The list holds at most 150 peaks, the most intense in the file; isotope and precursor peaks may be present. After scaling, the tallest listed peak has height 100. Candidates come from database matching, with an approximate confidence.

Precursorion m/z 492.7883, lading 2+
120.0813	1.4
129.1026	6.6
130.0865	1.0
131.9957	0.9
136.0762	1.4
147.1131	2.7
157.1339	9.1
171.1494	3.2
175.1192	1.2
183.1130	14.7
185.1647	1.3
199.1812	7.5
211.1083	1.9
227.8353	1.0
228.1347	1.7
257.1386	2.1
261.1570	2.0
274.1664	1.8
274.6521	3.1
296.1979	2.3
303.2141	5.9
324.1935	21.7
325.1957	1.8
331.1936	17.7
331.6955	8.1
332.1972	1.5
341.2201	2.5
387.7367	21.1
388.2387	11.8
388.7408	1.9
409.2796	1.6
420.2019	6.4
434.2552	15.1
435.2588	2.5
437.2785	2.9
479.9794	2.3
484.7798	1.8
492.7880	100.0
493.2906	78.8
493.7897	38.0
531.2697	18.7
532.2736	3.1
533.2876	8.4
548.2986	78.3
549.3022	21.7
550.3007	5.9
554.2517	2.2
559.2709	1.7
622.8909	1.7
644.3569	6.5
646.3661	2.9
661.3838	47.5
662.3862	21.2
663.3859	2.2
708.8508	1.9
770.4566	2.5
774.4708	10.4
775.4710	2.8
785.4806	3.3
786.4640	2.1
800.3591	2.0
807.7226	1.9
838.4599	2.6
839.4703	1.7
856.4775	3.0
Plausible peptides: {"[Gln->pyro-Glu]-QVLLNMRK": 0.99}
Modified residues: cyclisation to pyroglutamate on the N-terminus
Molecular formula: C43H77N13O11S
Theoretical neutral mass: 983.5586 Da
Precursor mass error: +3.5 ppm
Bond coverage: 6 of 7
Protein: Tyrosine-protein phosphatase non-receptor type 2 (PTPN2, P17706)
Protein positions: 246-253
Precursor neutral mass: 983.562 Da
Residues whose order the peaks leave open: Q1-V2
Peak identities: 129.10: y1-H2O, 130.09: y1-NH3, 147.11: y1, 183.11: a2, 211.11: b2, 228.13: internal LN, 274.65: y4²⁺, 296.20: a3, 303.21: y2, 324.19: b3, 325.20: b3 isotope, 331.19: y5²⁺, 331.70: y5²⁺ isotope, 332.20: y5²⁺ 2nd isotope, 341.22: internal LLN, 387.74: y6²⁺, 388.24: y6²⁺ isotope, 388.74: y6²⁺ 2nd isotope, 409.28: a4, 434.26: y3, 435.26: y3 isotope, 437.28: b4, 492.79: parent²⁺, 493.29: parent²⁺ isotope, 493.79: parent²⁺ 2nd isotope, 531.27: y4-NH3, 532.27: y4-NH3 isotope, 548.30: y4, 549.30: y4 isotope, 550.30: y4 2nd isotope, 644.36: y5-NH3, 661.38: y5, 662.39: y5 isotope, 663.39: y5 2nd isotope, 774.47: y6, 775.47: y6 isotope, 838.46: b7, 839.47: b7 isotope

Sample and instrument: Sample origin: Homo sapiens. The protease here was trypsin. Fragmentation: HCD.